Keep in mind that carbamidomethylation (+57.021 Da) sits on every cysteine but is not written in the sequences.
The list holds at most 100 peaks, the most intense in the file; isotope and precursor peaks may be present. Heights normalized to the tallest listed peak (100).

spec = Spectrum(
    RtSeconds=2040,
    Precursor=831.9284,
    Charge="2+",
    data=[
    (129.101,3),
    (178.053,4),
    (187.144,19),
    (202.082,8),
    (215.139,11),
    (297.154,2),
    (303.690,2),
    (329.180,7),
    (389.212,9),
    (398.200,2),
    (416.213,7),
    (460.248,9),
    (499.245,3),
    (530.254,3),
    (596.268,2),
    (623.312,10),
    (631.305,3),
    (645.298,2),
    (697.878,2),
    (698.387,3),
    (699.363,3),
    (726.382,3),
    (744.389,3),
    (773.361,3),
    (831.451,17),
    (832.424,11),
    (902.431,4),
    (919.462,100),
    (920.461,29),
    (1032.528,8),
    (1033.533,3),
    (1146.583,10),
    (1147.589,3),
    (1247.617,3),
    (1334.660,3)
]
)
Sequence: TLNSTNIPAQYANQK 0.99
Formula: C71H115N21O25; Monoisotopic mass: 1661.8373 Da; Mass error: +3.0 ppm; Cleavages seen: 9 of 14; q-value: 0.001; Protein: Peptidase (RAM_47415, A0A9R0P7U6); Species: Amycolatopsis mediterranei; Peptide ends: one end was not made by the enzyme; Order taken from the database: T1-L2, P8-Q10, N13-K15
Fragment annotation: 129.101 [y1-H2O] | 187.144 [a2] | 202.082 [int. NS] | 215.139 [b2] | 297.154 [int. PAQ] | 329.180 [b3] | 389.212 [y3] | 398.200 [b4-H2O] | 416.213 [b4] | 460.248 [y4] | 499.245 [b5-H2O] | 623.312 [y5] | 631.305 [b6] | 645.298 [int. PAQYAN] | 726.382 [b7-H2O] | 744.389 [b7] | 902.431 [y8-NH3] | 919.462 [y8] | 920.461 [y8+i] | 1032.528 [y9] | 1033.533 [y9+i] | 1146.583 [y10] | 1147.589 [y10+i] | 1247.617 [y11] | 1334.660 [y12]

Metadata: Source organism: Amycolatopsis mediterranei S699. The sample: material: cells. For digestion, trypsin was used. Instrument for these spectra: Q Exactive.